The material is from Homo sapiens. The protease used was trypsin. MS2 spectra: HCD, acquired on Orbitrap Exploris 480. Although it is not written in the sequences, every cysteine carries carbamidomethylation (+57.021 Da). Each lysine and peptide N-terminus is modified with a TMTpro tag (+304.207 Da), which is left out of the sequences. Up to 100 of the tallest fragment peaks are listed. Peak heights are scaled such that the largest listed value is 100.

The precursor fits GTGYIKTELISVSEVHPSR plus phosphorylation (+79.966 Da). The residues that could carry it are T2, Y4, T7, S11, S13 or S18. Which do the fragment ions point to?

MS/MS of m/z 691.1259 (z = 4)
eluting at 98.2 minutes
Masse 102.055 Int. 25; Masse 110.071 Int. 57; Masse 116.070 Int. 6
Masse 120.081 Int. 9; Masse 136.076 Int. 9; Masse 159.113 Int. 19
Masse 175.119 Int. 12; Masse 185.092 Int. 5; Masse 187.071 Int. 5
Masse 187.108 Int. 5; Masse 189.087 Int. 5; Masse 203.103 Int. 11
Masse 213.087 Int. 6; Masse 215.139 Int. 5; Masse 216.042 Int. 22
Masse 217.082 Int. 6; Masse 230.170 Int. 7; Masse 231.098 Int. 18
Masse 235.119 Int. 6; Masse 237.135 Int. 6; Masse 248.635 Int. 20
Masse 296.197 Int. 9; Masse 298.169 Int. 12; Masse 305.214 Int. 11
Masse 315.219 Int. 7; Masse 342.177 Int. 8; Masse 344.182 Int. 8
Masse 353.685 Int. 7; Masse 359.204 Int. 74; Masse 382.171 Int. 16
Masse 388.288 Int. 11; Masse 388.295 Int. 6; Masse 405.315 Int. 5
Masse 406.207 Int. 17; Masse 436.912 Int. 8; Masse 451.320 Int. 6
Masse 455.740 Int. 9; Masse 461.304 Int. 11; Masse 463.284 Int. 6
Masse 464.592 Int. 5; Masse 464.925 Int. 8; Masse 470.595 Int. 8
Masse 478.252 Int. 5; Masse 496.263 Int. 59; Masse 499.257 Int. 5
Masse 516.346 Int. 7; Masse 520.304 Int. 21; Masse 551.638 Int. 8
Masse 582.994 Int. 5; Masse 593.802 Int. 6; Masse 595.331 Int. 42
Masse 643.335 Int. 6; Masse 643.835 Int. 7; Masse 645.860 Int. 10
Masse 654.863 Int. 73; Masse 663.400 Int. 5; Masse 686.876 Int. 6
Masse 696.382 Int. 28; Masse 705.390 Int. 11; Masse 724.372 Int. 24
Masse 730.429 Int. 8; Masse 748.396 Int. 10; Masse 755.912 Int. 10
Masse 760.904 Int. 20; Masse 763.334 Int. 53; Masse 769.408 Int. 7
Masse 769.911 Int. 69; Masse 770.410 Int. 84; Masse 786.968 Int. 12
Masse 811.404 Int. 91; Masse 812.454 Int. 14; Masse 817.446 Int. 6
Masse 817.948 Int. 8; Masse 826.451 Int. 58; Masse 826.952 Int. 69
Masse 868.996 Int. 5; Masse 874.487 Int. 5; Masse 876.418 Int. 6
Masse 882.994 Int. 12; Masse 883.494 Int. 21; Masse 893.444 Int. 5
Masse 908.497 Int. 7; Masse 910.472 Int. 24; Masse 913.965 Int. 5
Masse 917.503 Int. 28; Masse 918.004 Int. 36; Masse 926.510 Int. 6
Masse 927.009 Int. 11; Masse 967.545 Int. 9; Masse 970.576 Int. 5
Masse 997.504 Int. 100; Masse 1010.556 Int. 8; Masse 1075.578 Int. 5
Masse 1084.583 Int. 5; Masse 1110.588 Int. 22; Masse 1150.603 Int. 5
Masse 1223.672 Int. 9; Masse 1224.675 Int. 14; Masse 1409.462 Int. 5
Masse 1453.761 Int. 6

Placement on Y4 fits b2 at 463.284 and b3 at 520.304; placement on T2 does not. Compatible with b6^2 at 654.863, b4 at 763.334 and y13 at 1453.761: Y4. Not compatible: T7. What is seen for b6^2 at 654.863, b8^2 at 769.911 and y9 at 997.504 fits Y4 and does not fit S11. Site assignment: Y4 (GTGY[+79.9663]IKTELISVSEVHPSR).

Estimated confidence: secure, 99%
Peak assignments:
* 102.055 = imm(E)
* 110.071 = imm(H)
* 136.076 = imm(Y)
* 159.113 = int(SV-CO)
* 175.119 = y1
* 185.092 = int(PS)
* 187.108 = int(SV)
* 189.087 = int(SE-CO)
* 203.103 = int(TE-CO)
* 213.087 = int(TE-H2O)
* 216.042 = imm(Y(ph))
* 217.082 = int(SE)
* 231.098 = int(TE)
* 235.119 = int(HP)
* 237.135 = int(VH)
* 248.635 = y4^2
* 298.169 = y5^2
* 305.214 = tag ion
* 342.177 = y3-NH3
* 344.182 = int(TEL)
* 353.685 = y6-H2O^2
* 359.204 = y3
* 406.207 = y7^2
* 455.740 = y8^2
* 463.284 = b2
* 478.252 = y4-H2O
* 496.263 = y4
* 499.257 = y9^2
* 520.304 = b3
* 595.331 = y5
* 645.860 = b6-H2O^2
* 654.863 = b6^2
* 663.400 = int(KTE)
* 696.382 = b7-H2O^2
* 705.390 = b7^2
* 724.372 = y6
* 760.904 = b8-H2O^2
* 763.334 = b4
* 769.911 = b8^2
* 770.410 = b8^2 isotope
* 811.404 = y7
* 817.446 = b9-H2O^2
* 817.948 = b9-H2O^2 isotope
* 826.451 = b9^2
* 826.952 = b9^2 isotope
* 874.487 = b10-NH3^2
* 876.418 = b5
* 882.994 = b10^2
* 883.494 = b10^2 isotope
* 893.444 = y8-NH3
* 910.472 = y8
* 917.503 = b11-H2O^2
* 918.004 = b11-NH3^2
* 926.510 = b11^2
* 927.009 = b11^2 isotope
* 997.504 = y9
* 1010.556 = b13-H2O^2
* 1110.588 = y10
* 1223.672 = y11
* 1453.761 = y13